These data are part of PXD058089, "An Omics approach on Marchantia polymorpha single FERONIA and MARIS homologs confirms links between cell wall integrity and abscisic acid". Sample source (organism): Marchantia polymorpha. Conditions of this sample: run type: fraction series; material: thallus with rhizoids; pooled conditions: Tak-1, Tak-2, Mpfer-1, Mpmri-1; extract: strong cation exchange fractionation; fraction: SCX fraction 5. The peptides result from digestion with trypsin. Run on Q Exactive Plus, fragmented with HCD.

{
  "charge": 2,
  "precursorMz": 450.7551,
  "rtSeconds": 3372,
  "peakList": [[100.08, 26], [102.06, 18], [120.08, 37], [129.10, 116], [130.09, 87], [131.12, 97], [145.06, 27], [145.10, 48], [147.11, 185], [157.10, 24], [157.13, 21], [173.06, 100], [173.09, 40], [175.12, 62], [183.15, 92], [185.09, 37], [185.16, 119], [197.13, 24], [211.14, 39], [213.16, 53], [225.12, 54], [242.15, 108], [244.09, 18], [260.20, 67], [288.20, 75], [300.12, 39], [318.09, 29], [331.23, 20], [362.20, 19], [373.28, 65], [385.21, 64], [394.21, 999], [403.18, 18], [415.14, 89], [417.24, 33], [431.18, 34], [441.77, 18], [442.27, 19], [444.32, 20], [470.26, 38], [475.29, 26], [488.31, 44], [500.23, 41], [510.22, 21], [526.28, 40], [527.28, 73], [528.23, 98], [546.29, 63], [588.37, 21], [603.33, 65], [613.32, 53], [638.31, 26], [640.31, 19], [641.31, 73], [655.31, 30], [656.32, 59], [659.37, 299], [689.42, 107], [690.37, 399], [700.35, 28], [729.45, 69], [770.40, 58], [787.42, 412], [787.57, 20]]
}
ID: LPSDDLLK
Estimated probability: 0.99
Theoretical neutral mass: 899.4964 Da; Explained intensity: 61%; Bonds covered: 7 of 7; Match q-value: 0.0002; Order taken from the database: none
What each peak is:
* 147.11 = y1
* 260.20 = y2
* 373.28 = y3
* 488.31 = y4
* 603.33 = y5
* 690.37 = y6
* 787.42 = y7
* 394.21 = y7++
* 211.14 = b2
* 528.23 = b5
* 641.31 = b6
* 129.10 = y1-H2O
* 130.09 = y1-NH3
* 385.21 = y7-H2O++
* 510.22 = b5-H2O
* 183.15 = a2
* 500.23 = a5
* 613.32 = a6
* 157.10 = internal-PS-CO
* 185.09 = internal-PS
* 300.12 = internal-PSD
* 318.09 = internal-SDD
* 415.14 = internal-PSDD
* 431.18 = internal-SDDL
Another precursor seems to contribute: VLTLLQSK, charge 2, m/z 451.29; its peaks: b2 213.16, y3 362.20, y4 475.29, y5 588.37, y6 689.42